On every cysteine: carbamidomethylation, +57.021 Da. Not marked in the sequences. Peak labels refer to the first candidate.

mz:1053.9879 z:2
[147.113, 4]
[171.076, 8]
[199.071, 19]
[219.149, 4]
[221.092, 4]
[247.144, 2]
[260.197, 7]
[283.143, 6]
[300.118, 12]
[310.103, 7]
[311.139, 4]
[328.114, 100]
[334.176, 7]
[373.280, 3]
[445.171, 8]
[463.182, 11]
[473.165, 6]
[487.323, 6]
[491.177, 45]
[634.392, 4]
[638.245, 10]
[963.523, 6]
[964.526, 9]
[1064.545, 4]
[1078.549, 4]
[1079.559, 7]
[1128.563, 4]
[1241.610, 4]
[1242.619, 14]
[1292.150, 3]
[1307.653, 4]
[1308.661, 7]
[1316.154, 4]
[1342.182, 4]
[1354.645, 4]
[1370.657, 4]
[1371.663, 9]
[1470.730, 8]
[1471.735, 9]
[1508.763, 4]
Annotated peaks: 147.113 (y1 +K), 260.197 (y2 +L), 373.280 (y3 +I), 487.323 (y4 +N), 634.392 (y5 +F), 963.523 (y9), 1078.549 (y10 +D), 1241.610 (y11 +Y), 1370.657 (y12 +E), 199.071 (b2 +(+26)-DG), 328.114 (b3 +E), 491.177 (b4 +Y), 638.245 (b5 +F), 310.103 (b3-H2O), 473.165 (b4-H2O), 171.076 (a2), 300.118 (a3), 463.182 (a4), 219.149 (FV-CO internal), 247.144 (FV internal), 283.143 (YF-CO internal), 311.139 (YF internal)
Call: (+26)-DGEYFVEYDGGNTFNILK
Match confidence: probable
Could also be: none close
Modifications: an acetaldehyde adduct on the N-terminus
Calculated monoisotopic mass: 2105.9582 Da
Precursor error: +1.4 ppm
Residues whose order the peaks leave open: D1-G2, G10-T13

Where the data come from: This sample is of Rattus norvegicus origin. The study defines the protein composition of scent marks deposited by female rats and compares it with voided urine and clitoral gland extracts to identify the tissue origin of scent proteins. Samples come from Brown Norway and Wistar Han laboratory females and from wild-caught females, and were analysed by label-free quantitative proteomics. Recorded for this sample: method: nanoLC-MS/MS, data-dependent acquisition, label-free. enzyme=trypsin.